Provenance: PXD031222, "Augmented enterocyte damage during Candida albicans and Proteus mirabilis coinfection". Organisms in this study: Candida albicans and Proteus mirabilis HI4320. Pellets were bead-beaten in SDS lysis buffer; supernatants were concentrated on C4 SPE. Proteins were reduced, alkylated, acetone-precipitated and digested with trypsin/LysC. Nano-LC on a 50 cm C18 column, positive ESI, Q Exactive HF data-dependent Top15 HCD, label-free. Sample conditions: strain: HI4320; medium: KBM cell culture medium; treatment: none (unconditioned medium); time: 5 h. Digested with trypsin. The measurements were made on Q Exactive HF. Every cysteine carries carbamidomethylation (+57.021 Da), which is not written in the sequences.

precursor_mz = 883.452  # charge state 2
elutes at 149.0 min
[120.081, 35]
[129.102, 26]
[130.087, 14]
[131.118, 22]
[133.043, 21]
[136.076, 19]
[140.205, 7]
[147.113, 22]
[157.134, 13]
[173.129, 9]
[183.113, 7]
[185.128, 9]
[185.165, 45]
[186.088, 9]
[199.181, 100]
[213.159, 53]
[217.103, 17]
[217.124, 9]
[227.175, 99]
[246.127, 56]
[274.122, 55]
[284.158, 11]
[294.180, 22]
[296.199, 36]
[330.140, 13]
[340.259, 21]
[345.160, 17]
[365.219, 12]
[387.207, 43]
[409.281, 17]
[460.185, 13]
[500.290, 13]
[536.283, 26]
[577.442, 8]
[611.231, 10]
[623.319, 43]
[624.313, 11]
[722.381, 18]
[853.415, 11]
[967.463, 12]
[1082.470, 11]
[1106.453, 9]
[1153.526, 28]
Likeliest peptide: LLLCIADNMVSGNAFK, probability 0.99
PTMs: only the fixed ones | Elemental formula: C77H128N20O23S2 | Monoisotopic mass: 1764.8903 Da | Source protein: Peptidase B (pepB, B4EZU1) | Protein positions: 244-259 | Stretches of unproven order: A6-D7, G12-N13
Peak identities: 120.081 imm F, 129.102 y1-H2O, 130.087 y1-NH3, 133.043 imm C(cam), 147.113 y1, 157.134 internal IA-CO, 185.128 internal IA, 186.088 internal NA, 199.181 a2, 227.175 b2, 246.127 internal LC-CO, 274.122 internal LC, 294.180 y2, 330.140 internal SGNA, 340.259 b3, 345.160 internal CIA, 365.219 y3, 387.207 internal LLC, 460.185 internal CIAD, 500.290 b4, 536.283 y5, 623.319 y6, 722.381 y7, 853.415 y8, 967.463 y9, 1153.526 y11